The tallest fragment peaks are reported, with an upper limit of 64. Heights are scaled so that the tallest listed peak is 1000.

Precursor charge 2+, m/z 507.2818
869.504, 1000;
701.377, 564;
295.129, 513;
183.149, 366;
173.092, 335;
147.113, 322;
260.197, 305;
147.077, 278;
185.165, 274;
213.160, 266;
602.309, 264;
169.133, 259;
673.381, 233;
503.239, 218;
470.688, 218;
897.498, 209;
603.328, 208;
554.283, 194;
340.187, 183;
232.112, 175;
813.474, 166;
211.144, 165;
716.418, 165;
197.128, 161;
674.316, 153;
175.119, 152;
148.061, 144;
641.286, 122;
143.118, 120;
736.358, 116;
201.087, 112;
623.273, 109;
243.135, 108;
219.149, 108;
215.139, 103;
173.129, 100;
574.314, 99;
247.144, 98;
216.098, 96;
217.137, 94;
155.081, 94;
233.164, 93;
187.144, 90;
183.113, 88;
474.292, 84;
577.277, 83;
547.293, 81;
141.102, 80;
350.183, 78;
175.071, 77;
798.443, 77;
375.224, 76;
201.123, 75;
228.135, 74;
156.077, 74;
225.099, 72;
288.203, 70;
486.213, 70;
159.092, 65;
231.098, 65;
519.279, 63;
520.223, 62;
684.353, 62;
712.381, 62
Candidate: AEPLEVDLK
How sure: firm, 99%
Mods: none; Molecular formula: C45H76N10O16; Precursor mass error: +4.9 ppm; Explained intensity: 16%; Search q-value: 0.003; Protein's organism: Equus caballus; Measured neutral mass: 1012.549 Da; Cleavage: one end was not made by the enzyme
What each peak is:
- y1, 147.11
- a2, 173.09
- b2, 201.09
- y2, 260.20
- y3, 375.22
- y4, 474.29
- y6, 716.42
- b7-H2O, 736.36
- y7, 813.47

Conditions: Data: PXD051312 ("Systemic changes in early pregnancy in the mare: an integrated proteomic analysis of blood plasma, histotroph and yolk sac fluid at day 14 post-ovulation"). The analysed material came from Equus caballus. The study examines systemic proteome changes in early equine pregnancy by comparing blood plasma from pregnant and non-pregnant Thoroughbred mares at day 14 after ovulation. Plasma results were aligned with proteomes of uterine fluid (histotroph) and conceptus yolk sac fluid from 14-day pregnant mares. enzyme=trypsin. Fragmentation mode: HCD.